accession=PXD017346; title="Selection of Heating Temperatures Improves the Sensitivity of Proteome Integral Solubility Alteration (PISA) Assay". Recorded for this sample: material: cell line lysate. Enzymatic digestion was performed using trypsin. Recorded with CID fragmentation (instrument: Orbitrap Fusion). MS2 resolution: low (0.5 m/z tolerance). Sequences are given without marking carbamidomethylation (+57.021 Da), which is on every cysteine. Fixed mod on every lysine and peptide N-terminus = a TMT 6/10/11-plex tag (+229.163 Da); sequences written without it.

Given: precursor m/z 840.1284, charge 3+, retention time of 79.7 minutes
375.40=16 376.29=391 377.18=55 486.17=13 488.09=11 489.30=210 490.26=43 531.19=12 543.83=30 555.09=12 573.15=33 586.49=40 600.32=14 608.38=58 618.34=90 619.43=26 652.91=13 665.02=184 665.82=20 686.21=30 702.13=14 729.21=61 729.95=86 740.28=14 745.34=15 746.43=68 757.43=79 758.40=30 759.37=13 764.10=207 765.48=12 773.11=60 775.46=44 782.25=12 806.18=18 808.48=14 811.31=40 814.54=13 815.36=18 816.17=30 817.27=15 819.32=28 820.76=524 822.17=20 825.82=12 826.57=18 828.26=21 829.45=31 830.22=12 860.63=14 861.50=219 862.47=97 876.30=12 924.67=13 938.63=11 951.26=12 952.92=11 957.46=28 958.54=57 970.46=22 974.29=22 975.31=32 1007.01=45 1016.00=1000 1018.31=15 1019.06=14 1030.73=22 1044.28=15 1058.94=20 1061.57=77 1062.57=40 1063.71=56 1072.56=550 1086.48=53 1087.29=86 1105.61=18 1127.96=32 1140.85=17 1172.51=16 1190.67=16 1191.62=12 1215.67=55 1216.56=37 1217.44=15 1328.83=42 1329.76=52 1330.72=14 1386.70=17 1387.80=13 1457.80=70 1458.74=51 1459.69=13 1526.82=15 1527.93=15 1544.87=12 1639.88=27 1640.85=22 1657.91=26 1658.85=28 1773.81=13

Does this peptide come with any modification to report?
No, none.

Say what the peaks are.
1016.00 b15(2+), 820.76 b12-18(2+), 376.29 y1, 861.50 y5, 489.30 y2, 764.10 b11-18(2+), 665.02 b9(2+), 862.47 y5+i, 618.34 y3, 757.43 b4, 1061.57 y7, 1457.80 b10, 746.43 y4, 608.38 b8(2+), 1215.67 b8, 377.18 y1+i, 1086.48 b7, 1458.74 b10+i, 490.26 y2+i, 1328.83 b9, 1062.57 y7+i, 1216.56 b8+i, 758.40 b4+i, 1658.85 b12+i, 1639.88 b12-18, 619.43 y3+i, 1657.91 b12, 1640.85 b12-18+i, 1190.67 y8, 1191.62 y8+i

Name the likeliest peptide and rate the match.
WIDISLEEIESIDQEIK
Confidence: near certain, 99%

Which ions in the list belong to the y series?
y1, y2, y3, y4, y5, y7 and y8.

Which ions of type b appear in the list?
b4, b7, b8, b9, b10, b12 and b15.

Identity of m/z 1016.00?
What appears at m/z 1016.00 is b15(2+), namely the first 15 residues (WIDISLEEIESIDQE), charge 2+.